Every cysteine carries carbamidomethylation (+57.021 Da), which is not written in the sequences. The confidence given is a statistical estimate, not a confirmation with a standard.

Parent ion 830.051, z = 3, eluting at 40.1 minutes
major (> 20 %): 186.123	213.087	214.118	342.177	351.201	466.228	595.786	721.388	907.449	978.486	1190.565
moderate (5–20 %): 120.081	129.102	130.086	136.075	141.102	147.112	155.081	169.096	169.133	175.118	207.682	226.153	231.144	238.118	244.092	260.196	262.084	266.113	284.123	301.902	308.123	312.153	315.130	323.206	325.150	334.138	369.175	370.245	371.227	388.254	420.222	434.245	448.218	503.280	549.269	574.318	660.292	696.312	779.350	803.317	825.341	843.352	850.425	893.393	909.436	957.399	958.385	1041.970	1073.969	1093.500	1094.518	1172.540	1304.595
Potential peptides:
1) NVQPGPVDTEM[Oxidation]NPDAGEFADQLK	tentative, 60%
2) NVQP[Oxidation]GPVDTEMNPDAGEFADQLK	doubtful, 35%
Peak labels (top candidate):
ion	m/z
immonium F	120.081
y(1)-H2O	129.102
y(1)-NH3	130.086
y(1)	147.112
PG internal	155.081
a(2)	186.123
PD internal	213.087
b(2)	214.118
DQ internal	244.092
y(2)	260.196
M[Oxidation]N internal	262.084
PDA internal	284.123
PVD internal	312.153
ADQ internal	315.130
b(3)-NH3	325.150
GEF internal	334.138
b(3)	342.177
PGPV internal	351.201
GPVD internal	369.175
y(3)-H2O	370.245
y(3)-NH3	371.227
y(3)	388.254
PGPVD internal	466.228
y(4)	503.280
y(5)	574.318
y(11) 2+	595.786
y(6)	721.388
y(7)	850.425
y(8)	907.449
y(9)	978.486
y(11)	1190.565

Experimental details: The sample was digested using trypsin. Instrument and fragmentation method: Q Exactive, HCD.